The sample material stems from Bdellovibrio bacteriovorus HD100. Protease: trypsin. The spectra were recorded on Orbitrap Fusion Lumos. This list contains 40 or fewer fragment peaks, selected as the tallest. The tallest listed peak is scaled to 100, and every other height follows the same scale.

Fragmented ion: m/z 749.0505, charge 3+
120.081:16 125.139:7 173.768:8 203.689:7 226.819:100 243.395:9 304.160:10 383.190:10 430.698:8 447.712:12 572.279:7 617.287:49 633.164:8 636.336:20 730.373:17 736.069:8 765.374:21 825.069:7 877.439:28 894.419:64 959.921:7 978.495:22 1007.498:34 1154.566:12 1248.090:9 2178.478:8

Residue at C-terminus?
Arginine, symbol R.

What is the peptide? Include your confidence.
[TMTpro]-MEAEELFLTFLPSEER (99%)

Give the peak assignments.
b5 (894.419) | y5 (617.287) | b6 (1007.498) | y7 (877.439) | y8 (978.495) | b4 (765.374) | b3 (636.336) | y6 (730.373) | immonium F (120.081) | b7 (1154.566) | y2 (304.160)

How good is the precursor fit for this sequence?
Theory gives m/z 749.0509; the error is then -0.5 ppm.

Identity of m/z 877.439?
The ion y7 accounts for m/z 877.439: the last 7 residues (FLPSEER), charge 1+.

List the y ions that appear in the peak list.
y2, y5, y6, y7 and y8.

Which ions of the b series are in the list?
b3, b4, b5, b6 and b7.